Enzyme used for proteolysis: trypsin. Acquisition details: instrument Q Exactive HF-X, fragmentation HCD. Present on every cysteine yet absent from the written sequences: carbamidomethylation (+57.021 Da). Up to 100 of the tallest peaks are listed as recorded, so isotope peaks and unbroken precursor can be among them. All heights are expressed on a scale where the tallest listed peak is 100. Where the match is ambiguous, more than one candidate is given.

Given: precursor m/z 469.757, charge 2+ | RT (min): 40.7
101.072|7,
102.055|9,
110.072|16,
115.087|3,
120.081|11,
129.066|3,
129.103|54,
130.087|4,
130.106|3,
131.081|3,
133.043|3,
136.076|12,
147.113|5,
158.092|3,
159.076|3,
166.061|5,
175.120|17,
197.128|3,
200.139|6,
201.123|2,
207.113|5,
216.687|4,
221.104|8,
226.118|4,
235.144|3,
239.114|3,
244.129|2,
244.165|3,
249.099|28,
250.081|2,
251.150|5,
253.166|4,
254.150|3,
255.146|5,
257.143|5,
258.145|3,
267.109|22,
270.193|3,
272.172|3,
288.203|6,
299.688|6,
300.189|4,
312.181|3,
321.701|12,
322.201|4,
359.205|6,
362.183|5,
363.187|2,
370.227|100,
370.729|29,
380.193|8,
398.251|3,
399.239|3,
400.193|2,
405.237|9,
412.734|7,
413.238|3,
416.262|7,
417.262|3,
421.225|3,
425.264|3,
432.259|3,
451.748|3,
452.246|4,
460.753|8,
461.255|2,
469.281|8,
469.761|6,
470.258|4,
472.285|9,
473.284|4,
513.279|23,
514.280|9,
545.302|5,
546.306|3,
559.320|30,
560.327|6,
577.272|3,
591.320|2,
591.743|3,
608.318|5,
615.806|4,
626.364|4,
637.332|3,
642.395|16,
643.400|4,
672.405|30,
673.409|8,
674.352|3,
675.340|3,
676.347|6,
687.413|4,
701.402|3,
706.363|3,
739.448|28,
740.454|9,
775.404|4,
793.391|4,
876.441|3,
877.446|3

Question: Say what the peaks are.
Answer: 175.120 [y1] | 272.172 [y2] | 359.205 [y3] | 472.285 [y4] | 559.320 [y5] | 672.405 [y6] | 405.237 [y7^2+] | 267.109 [b2] | 380.193 [b3] | 158.092 [y1-NH3] | 255.146 [y2-NH3] | 249.099 [b2-H2O] | 362.183 [b3-H2O] | 102.055 [a1] | 239.114 [a2] | 460.753 [parent-H2O^2+] | 469.761 [parent^2+] | 110.072 [immonium H] | 363.187 [b3-H2O 13C] | 461.255 [parent-H2O^2+ 13C] | 470.258 [parent^2+ 13C] | 473.284 [y4 13C] | 560.327 [y5 13C] | 673.409 [y6 13C]

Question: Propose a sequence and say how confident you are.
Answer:
1. EHLSLSPR, probability 0.99
Probably co-isolated: LRQDLQDKTTEEQLR, 4+, precursor 469.00. Ions: 270.193 [b2] | 288.203 [y2] | 398.251 [b3] | 416.262 [y3] | 513.279 [b4] | 545.302 [y4] | 626.364 [b5] | 674.352 [y5] | 876.441 [y7]